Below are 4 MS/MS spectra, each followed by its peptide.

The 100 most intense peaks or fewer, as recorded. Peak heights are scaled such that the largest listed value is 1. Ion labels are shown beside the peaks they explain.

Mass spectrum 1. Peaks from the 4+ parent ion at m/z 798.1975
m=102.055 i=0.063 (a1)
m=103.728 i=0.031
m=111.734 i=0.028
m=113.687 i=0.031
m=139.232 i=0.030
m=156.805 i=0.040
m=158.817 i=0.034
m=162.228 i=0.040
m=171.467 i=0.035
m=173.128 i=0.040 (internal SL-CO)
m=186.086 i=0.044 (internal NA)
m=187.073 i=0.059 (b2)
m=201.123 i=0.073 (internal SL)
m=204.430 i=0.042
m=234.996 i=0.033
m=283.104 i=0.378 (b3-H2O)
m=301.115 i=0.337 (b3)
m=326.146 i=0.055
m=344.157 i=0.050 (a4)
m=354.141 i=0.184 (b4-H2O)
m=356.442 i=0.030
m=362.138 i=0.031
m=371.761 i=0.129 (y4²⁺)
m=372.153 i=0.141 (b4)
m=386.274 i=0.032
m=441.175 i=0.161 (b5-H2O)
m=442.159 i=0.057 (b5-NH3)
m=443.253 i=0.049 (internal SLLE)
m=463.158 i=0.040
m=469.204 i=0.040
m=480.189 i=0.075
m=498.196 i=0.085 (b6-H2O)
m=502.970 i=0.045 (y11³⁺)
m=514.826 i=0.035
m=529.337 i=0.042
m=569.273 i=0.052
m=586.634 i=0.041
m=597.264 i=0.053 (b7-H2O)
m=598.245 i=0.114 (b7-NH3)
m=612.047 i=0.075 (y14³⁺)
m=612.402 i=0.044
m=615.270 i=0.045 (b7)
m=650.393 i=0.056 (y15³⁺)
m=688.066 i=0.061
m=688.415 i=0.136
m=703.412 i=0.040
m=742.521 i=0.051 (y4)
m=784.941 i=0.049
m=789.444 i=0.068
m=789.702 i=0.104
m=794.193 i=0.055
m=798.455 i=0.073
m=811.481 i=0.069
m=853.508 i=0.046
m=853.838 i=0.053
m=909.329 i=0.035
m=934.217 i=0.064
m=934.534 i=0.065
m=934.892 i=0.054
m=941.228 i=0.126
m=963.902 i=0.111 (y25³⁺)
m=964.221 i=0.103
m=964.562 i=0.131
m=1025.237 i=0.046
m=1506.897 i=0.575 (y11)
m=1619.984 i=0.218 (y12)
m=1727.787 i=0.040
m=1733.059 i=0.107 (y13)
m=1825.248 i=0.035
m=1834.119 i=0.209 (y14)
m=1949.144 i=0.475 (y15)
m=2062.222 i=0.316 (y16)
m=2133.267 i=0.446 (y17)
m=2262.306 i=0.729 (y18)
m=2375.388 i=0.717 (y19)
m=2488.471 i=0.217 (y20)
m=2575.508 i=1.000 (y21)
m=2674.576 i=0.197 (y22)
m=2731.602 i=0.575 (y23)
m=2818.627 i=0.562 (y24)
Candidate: EGNASGVSLLEALDTILPPTRPTDK(tmt)PLR
Posterior probability: 99%
Backbone bonds with an ion: 17 of 27

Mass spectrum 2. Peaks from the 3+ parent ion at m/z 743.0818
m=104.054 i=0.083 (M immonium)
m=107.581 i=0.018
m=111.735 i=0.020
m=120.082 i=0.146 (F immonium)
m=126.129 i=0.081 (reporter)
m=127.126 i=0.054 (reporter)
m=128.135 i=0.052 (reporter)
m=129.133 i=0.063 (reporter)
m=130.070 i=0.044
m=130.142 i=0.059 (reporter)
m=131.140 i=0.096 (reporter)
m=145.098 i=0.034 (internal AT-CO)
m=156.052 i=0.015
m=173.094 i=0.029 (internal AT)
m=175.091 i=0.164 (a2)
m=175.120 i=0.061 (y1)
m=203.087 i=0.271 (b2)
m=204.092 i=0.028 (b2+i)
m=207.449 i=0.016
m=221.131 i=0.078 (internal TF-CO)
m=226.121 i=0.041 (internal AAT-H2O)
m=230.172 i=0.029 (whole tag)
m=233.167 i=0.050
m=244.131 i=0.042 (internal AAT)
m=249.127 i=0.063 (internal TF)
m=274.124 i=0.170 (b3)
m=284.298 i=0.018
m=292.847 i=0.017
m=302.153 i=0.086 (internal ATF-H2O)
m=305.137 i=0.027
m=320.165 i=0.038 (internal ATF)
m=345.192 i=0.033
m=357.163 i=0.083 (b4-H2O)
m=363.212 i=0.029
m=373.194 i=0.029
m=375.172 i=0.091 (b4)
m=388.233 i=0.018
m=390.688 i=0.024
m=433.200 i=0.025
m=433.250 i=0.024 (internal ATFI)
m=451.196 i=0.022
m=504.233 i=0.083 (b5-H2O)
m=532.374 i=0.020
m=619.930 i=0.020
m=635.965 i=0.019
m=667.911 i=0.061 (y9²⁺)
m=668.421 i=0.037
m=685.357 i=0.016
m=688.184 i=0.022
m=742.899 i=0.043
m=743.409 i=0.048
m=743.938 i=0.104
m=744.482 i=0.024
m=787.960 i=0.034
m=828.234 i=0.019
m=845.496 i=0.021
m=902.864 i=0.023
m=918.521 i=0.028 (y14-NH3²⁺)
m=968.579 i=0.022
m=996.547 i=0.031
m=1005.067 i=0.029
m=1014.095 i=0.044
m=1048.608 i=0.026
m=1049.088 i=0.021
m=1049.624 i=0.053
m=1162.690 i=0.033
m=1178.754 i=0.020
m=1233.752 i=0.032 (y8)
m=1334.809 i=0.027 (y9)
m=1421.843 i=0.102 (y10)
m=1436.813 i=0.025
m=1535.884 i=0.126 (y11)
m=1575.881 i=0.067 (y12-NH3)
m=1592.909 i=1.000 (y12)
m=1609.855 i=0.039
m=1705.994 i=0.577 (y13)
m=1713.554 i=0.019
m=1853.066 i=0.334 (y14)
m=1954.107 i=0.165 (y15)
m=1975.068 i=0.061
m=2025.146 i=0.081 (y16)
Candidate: MAATFIGNSTAIQELFK(tmt)R
Posterior probability: 90%
Backbone bonds with an ion: 10 of 17

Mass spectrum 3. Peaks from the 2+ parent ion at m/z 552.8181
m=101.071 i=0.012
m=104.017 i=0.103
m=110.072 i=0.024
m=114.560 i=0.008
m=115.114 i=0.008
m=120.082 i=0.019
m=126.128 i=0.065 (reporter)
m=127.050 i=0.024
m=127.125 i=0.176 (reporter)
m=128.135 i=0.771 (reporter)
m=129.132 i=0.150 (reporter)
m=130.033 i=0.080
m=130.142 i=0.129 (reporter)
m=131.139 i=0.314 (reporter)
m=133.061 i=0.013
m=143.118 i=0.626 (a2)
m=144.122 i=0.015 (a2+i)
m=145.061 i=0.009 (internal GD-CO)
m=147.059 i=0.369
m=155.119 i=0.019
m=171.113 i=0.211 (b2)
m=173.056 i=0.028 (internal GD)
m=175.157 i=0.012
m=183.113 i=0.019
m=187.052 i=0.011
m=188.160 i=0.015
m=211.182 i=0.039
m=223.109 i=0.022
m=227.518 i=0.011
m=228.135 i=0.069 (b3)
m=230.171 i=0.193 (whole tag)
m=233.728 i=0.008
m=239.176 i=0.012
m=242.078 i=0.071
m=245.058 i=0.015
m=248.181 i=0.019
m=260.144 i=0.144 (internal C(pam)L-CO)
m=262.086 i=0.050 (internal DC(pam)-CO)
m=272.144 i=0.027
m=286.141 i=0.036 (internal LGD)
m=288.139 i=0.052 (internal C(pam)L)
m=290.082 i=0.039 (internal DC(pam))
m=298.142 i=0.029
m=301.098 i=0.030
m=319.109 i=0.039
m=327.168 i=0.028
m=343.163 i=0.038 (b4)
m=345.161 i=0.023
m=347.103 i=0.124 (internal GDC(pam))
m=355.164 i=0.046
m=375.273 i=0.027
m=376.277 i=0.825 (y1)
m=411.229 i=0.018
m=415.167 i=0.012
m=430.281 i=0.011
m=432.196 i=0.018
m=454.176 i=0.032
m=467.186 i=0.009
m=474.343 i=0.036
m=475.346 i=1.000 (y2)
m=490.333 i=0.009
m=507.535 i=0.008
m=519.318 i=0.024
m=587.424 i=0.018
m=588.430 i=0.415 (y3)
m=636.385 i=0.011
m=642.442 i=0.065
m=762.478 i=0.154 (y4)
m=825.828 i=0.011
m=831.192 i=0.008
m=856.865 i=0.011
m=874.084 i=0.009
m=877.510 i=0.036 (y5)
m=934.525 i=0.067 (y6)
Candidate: GLGDC(pam)LVK(tmt)
Posterior probability: 99%
Backbone bonds with an ion: 6 of 7

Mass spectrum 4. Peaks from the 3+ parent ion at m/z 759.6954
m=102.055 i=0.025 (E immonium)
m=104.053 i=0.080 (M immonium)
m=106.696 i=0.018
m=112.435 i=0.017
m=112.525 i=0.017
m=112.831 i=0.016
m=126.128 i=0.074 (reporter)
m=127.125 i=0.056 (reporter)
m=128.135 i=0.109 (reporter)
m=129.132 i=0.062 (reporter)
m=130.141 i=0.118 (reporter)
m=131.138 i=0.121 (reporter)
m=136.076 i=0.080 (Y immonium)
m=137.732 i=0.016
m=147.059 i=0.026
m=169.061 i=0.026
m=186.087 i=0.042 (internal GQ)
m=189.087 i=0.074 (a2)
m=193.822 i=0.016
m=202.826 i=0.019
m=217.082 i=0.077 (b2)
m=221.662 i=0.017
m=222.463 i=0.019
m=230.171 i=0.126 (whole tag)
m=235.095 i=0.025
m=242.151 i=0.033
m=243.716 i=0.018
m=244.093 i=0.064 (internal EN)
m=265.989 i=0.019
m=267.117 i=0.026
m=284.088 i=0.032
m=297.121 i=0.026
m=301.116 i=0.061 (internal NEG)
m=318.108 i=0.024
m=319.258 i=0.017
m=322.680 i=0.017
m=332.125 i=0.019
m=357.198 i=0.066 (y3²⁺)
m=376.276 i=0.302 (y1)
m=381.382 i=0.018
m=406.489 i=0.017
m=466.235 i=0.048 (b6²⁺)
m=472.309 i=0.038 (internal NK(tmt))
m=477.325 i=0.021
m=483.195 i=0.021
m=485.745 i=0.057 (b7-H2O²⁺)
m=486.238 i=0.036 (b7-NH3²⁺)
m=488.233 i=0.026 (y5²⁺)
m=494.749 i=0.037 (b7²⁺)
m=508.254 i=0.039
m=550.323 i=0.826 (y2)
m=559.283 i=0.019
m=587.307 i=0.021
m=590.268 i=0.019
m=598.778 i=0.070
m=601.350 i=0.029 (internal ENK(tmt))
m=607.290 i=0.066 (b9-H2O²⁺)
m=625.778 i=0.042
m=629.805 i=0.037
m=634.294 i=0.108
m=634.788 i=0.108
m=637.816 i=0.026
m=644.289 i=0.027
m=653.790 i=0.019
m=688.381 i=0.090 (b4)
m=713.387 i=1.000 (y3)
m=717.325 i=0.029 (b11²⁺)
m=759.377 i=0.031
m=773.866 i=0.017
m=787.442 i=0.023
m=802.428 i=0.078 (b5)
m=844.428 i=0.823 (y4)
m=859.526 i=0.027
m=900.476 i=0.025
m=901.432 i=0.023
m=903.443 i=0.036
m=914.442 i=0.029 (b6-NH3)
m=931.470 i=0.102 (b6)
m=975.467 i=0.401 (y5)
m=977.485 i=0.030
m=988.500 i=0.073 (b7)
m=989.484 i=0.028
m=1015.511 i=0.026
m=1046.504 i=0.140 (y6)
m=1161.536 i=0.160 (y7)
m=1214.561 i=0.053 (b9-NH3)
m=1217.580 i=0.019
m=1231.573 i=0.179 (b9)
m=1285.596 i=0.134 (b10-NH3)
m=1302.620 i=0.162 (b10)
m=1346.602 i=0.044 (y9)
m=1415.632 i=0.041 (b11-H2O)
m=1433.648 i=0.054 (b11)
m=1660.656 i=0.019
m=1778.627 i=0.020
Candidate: SENK(tmt)NEGQDAMMYC(pam)K(tmt)
Posterior probability: 99%
Backbone bonds with an ion: 12 of 14

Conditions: The sample was sourced from Mus musculus. Myelin purified from brain by sucrose gradient; acetone precipitation, DTT reduction, acrylamide alkylation, trypsin digestion, TMTsixplex labelling, OFFGEL fractionation (12 fractions), StageTip desalting; Easy-nLC C18 60 min gradient, Orbitrap Velos HCD top10. The enzyme used for digestion was trypsin. Run on LTQ Orbitrap Velos. Fragment m/z values are singly charged equivalents where a charge could be assigned, and as recorded otherwise.